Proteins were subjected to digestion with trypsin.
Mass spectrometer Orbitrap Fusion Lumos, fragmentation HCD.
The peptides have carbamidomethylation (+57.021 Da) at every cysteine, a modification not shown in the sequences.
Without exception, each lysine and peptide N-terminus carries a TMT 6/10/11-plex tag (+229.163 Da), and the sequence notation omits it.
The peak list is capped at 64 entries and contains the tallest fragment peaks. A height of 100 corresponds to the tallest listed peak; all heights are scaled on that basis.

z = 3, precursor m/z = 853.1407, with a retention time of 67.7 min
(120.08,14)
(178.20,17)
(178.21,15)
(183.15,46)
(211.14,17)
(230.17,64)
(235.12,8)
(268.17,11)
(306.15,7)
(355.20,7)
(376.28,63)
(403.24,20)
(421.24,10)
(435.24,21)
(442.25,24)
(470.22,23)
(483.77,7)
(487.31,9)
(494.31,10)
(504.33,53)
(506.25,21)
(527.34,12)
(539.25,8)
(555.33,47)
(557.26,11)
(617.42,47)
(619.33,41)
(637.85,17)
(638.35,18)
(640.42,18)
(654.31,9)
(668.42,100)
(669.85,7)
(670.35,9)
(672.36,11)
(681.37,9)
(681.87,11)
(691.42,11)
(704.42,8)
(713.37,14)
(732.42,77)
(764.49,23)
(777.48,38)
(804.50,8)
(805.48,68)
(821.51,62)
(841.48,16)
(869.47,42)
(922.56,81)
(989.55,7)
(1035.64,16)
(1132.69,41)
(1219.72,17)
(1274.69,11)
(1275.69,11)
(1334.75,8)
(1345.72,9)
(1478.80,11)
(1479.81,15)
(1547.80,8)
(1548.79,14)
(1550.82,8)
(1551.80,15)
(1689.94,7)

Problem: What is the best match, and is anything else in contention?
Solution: M(ox)ELLHPLGSDSPITGFLQK (prob. 0.99)

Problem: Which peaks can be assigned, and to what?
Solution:
376.28: y1 +K
504.33: y2 +Q
617.42: y3 +L
764.49: y4 +F
821.51: y5 +G
922.56: y6 +T
1035.64: y7 +I
1132.69: y8 +P
1219.72: y9 +S
1334.75: y10 +D
1478.80: y12 +GS
506.25: b2 +M(ox)E
619.33: b3 +L
732.42: b4 +L
869.47: b5 +H
435.24: b5++
483.77: b6++ +P
669.85: b10++
713.37: b11++ +S
487.31: y2-NH3
442.25: b2-CH4SO
555.33: b3-CH4SO
668.42: b4-CH4SO
805.48: b5-CH4SO
1274.69: b10-CH4SO
704.42: a4
841.48: a5
183.15: internal PL-CO
211.14: internal PL
235.12: internal HP
268.17: internal PLG
306.15: internal TGF
355.20: internal PLGS
470.22: internal PLGSD
557.26: internal PLGSDS
120.08: immonium F
230.17: tag ion
670.35: b10++ M+1
1275.69: b10-CH4SO M+1
1479.81: y12 M+1

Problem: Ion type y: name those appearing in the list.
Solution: y1, y2, y3, y4, y5, y6, y7, y8, y9, y10 and y12.

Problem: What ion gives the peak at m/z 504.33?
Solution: That's y2 at m/z 504.33, in other words the last 2 residues (QK), charge 1+.

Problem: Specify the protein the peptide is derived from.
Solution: Methylmalonyl-CoA epimerase, mitochondrial (Mcee, Q9D1I5), residues 98 to 116.

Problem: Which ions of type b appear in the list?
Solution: b2, b3, b4, b5, b6, b10 and b11.